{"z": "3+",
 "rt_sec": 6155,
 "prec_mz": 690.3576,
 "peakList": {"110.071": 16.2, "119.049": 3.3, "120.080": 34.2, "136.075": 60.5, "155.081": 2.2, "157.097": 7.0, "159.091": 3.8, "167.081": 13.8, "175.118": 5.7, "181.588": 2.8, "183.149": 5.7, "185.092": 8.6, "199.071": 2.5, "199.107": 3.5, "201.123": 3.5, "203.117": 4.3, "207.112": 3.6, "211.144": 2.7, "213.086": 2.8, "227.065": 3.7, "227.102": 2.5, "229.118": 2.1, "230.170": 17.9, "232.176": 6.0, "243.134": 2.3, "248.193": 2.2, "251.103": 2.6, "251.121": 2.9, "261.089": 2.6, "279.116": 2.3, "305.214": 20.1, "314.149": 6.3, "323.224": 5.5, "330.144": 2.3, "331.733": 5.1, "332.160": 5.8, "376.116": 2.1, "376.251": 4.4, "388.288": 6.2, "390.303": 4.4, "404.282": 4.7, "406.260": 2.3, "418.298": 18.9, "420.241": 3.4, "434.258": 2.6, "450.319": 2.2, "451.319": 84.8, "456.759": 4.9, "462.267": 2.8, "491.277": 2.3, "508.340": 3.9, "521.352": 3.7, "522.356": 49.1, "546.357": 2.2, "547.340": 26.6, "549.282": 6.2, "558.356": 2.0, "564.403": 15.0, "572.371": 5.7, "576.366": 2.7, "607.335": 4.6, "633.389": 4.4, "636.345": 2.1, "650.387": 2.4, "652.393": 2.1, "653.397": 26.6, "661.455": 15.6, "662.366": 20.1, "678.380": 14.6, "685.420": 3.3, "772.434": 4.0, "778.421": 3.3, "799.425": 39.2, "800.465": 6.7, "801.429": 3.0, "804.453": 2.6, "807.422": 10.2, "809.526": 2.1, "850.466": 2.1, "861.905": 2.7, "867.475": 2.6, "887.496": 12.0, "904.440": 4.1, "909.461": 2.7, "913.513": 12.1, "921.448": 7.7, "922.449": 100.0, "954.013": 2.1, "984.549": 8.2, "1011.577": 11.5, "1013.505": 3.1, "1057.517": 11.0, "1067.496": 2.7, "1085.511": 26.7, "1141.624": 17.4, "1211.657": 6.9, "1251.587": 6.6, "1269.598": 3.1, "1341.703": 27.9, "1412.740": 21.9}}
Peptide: (tmtpro)-LEMEDYPSFMAK(tmtpro) (prob. 99%)
Modified residues: a TMTpro tag on the N-terminus and a TMTpro tag on K12
Calculated mass: 2068.0506 Da
Error: +0.2 ppm
Cleavages seen: 11 of 11
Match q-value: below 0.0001
Precursor neutral mass: 2068.051 Da
Residues the ladder does not order: none
Explained peaks: 451.319 y(1) +K(tmtpro), 522.356 y(2) +A, 653.397 y(3) +M, 800.465 y(4) +F, 887.496 y(5) +S, 984.549 y(6) +P, 418.298 b(1) +(tmtpro)-L, 547.340 b(2) +E, 678.380 b(3) +M, 807.422 b(4) +E, 922.449 b(5) +D, 1085.511 b(6) +Y, 1269.598 b(8) +PS, 904.440 b(5)-H2O, 1067.496 b(6)-H2O, 1251.587 b(8)-H2O, 390.303 a(1), 650.387 a(3), 1057.517 a(6), 157.097 internal PS-CO, 167.081 internal PS-H2O, 185.092 internal PS, 251.121 internal FM-CO, 261.089 internal EM, 279.116 internal FM, 314.149 internal PSF-H2O, 332.160 internal PSF, 376.116 internal MED, 120.080 F immonium, 136.075 Y immonium, 305.214 cleaved tag
Probably mixed in: (tmtpro)-ALSGYC(cam)GFMAANLYAR, charge 3, m/z 690.35; its peaks: 175.118 y(1), 576.366 b(3), 633.389 b(4), 636.345 y(5), 778.421 y(7), 909.461 y(8), 1013.505 b(7)

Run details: Organism: Mus musculus. Conditions of this sample: material: chondrocytes; extract: total protein (unenriched); fraction: 05. Protein digestion was performed with trypsin. Acquisition was done on Orbitrap Fusion Lumos.